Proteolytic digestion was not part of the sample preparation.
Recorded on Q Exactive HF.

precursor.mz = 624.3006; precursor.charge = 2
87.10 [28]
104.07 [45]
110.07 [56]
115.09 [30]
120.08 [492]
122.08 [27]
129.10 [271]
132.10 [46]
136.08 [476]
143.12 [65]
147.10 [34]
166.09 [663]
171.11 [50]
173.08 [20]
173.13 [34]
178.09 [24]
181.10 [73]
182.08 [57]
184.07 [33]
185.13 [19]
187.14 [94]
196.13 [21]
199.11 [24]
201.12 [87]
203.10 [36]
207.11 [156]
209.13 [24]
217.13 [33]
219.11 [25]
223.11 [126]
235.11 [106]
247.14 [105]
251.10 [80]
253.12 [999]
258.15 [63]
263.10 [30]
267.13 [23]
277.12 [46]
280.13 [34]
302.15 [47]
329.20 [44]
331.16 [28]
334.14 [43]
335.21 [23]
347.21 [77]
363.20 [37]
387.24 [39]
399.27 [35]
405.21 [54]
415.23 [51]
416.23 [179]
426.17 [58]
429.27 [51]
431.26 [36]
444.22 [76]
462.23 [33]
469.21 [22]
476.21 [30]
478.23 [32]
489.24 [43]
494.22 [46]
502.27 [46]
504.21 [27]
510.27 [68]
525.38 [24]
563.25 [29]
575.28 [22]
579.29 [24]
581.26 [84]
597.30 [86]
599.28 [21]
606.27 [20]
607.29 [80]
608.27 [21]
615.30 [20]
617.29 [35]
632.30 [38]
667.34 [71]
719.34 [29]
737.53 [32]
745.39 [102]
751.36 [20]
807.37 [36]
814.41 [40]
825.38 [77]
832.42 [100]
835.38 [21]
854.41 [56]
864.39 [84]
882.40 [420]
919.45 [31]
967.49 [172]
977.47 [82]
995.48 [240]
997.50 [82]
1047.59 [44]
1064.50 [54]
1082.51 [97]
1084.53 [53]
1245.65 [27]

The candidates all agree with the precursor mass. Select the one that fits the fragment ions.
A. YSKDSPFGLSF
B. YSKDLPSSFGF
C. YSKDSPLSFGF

Option A. Totals of matched b and y ions: 12 for A, 7 for B and 9 for C.

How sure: 99%
Fragment ions: [(120.08, "imm(F)"), (136.08, "imm(Y)"), (143.12, "GL-CO internal"), (166.09, "y1"), (171.11, "GL internal"), (173.13, "LS-CO internal"), (201.12, "LS internal"), (223.11, "a2"), (235.11, "y2-H2O"), (251.10, "b2"), (253.12, "y2"), (258.15, "GLS internal"), (302.15, "PFG internal"), (331.16, "SKD internal"), (405.21, "y4-H2O"), (415.23, "PFGL internal"), (476.21, "b4-H2O"), (489.24, "b9-H2O 2+"), (494.22, "b4"), (502.27, "PFGLS internal"), (563.25, "b5-H2O"), (581.26, "b5"), (615.30, "precursor-H2O 2+"), (667.34, "y6"), (807.37, "b7-H2O"), (825.38, "b7"), (854.41, "a8"), (864.39, "b8-H2O"), (882.40, "b8"), (967.49, "a9"), (977.47, "b9-H2O"), (995.48, "b9"), (997.50, "y9"), (1064.50, "b10-H2O"), (1082.51, "b10"), (1084.53, "y10")]